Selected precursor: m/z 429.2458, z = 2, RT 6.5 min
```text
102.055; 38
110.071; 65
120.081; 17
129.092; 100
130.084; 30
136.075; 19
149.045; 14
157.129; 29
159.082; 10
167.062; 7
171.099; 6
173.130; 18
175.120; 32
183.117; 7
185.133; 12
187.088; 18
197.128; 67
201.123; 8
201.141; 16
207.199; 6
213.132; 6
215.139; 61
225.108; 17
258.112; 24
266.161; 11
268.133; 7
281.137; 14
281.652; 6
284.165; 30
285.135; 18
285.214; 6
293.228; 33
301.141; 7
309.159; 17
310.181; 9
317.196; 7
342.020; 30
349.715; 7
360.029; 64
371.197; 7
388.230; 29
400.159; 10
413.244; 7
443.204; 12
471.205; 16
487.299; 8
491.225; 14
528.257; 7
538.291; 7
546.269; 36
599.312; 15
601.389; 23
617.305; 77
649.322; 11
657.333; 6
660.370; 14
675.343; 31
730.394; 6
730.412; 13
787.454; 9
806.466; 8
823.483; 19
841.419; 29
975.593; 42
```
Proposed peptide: AGEIVAAAR (probable, 90%)
Mods: none; Backbone bonds with an ion: 5 of 8; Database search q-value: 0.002; Neutral mass: 856.477 Da
Annotated peaks:
y1: 175.120
y3: 317.196
y4: 388.230
y5: 487.299
b3: 258.112
b4: 371.197
imm(E): 102.055

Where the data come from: The enzyme used for digestion was trypsin.